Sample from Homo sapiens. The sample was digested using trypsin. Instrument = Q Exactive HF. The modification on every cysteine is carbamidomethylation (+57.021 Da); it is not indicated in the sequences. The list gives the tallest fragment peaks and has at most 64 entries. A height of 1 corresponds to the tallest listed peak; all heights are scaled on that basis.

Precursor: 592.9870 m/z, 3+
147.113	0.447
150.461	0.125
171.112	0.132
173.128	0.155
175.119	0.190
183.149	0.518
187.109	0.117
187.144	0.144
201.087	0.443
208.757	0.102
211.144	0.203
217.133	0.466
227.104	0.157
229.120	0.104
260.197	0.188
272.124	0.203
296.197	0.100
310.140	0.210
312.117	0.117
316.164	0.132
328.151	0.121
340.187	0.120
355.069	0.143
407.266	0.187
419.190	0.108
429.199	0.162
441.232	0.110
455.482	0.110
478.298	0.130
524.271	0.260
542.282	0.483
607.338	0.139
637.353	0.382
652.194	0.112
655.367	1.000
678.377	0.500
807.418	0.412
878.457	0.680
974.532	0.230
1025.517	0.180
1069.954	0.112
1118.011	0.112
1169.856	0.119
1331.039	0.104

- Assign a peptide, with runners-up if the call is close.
  TPETLLPFAEAEAFLK (very high)

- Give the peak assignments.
  y1 at 147.113, a2 at 171.112, LP-CO internal at 183.149, AE internal at 201.087, LP internal at 211.144, PE internal at 227.104, y2 at 260.197, AEA internal at 272.124, b3-H2O at 310.140, PFA internal at 316.164, b3 at 328.151, y3 at 407.266, FAEA internal at 419.190, b4 at 429.199, PETL internal at 441.232, y4 at 478.298, b5-H2O at 524.271, b5 at 542.282, y5 at 607.338, b6-H2O at 637.353, b6 at 655.367, y6 at 678.377, y7 at 807.418, y8 at 878.457, y9 at 1025.517

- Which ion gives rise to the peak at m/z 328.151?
  m/z 328.151, ion b3, the first 3 residues (TPE), charge 1+.